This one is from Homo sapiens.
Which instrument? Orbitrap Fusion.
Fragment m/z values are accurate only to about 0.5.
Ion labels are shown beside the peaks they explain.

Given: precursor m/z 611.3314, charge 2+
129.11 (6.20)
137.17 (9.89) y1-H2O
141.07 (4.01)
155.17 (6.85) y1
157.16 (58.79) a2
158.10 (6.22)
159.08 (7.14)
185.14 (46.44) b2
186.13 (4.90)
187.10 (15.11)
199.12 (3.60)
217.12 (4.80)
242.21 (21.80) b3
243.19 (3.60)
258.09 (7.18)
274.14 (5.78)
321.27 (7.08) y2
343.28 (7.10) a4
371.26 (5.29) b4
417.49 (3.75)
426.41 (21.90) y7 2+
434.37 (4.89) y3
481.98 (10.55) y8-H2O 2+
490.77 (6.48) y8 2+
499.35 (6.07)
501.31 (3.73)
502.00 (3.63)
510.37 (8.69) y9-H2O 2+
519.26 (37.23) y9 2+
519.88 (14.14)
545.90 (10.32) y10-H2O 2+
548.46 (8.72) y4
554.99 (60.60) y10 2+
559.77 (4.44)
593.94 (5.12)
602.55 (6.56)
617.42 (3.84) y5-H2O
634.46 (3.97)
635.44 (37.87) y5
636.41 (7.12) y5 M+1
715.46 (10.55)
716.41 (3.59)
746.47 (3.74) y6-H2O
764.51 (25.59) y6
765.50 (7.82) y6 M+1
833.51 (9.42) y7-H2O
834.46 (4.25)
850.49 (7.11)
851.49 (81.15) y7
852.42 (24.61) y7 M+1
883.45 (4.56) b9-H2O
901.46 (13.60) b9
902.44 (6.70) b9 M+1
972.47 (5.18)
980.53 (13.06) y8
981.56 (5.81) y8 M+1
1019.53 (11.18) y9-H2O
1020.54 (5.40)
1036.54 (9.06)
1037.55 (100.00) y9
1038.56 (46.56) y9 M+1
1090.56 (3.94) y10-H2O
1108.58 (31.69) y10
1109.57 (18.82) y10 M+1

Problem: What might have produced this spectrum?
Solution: LAGESESNLR[Label:13C(6)15N(4)]K[Label:13C(6)15N(2)]
Reliability: confident, 99%

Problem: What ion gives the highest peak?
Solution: For m/z 1037.55, the assignment is y9: the last 9 residues (GESESNLRK), charge 1+.

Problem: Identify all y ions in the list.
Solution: y1, y2, y3, y4, y5, y6, y7, y8, y9 and y10.

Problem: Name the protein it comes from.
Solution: Transitional endoplasmic reticulum ATPase (VCP, P55072), residues 278 to 288.

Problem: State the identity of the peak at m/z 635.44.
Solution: Assignment for m/z 635.44: y5, i.e. the last 5 residues (SNLRK), charge 1+.